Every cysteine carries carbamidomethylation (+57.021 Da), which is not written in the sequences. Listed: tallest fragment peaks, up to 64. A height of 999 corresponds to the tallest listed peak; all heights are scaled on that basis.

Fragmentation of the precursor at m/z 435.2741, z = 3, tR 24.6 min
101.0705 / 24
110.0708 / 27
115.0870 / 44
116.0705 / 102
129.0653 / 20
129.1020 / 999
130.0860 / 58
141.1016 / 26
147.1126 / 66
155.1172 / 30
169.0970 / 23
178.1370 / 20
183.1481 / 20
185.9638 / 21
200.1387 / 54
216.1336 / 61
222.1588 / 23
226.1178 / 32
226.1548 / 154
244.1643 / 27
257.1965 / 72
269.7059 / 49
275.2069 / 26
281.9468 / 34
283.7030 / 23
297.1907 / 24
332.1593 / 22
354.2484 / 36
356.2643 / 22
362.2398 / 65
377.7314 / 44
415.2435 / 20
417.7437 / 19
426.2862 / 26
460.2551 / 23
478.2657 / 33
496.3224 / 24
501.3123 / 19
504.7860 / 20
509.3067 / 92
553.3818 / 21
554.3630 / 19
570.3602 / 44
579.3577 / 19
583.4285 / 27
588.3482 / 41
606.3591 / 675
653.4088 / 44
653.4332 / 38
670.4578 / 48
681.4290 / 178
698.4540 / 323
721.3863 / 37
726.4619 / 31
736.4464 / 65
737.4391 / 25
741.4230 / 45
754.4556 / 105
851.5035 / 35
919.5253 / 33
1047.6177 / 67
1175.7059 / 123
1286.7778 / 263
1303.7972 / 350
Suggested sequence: KKKVVDPFSKK
Posterior probability: 99%
Runners-up: none
Molecular formula: C61H106N16O15; Bond coverage: 9 of 10; Protein match: Small ribosomal subunit protein eS1 (RPS3A, P61247); Residues: 18-28; Taxon: Homo sapiens; Neutral mass: 1302.800 Da; Residues whose order the peaks leave open: none
Peak identities: b2^2 at 129.1020 | y1-NH3 at 130.0860 | y1 at 147.1126 | int SK at 216.1336 | b2 at 257.1965 | y2 at 275.2069 | b5-NH3^2 at 283.7030 | int PFS at 332.1593 | int KKV at 356.2643 | y3 at 362.2398 | int PFSK at 460.2551 | y4 at 509.3067 | b10^2 at 579.3577 | b5 at 583.4285 | y5-H2O at 588.3482 | y5 at 606.3591 | a6 at 670.4578 | b6-NH3 at 681.4290 | b6 at 698.4540 | y6 at 721.3863 | y8 at 919.5253 | y9 at 1047.6177 | y10 at 1175.7059

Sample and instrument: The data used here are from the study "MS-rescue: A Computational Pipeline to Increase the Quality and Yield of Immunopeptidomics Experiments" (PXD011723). The sample derives from Homo sapiens. Recorded for this sample: strain: Jurkat; material: cells; health: T-cell acute lymphoblastic leukemia; treatment: lysis with Triton X-100; dose: 0.113% (w/v); detergent concentration: high relative to critical micelle concentration; extract: HLA class I immunoprecipitation (W6/32); fraction: pooled odd fractions. Measurement was carried out with no protease digestion. The instrument in this experiment was Orbitrap Fusion Lumos.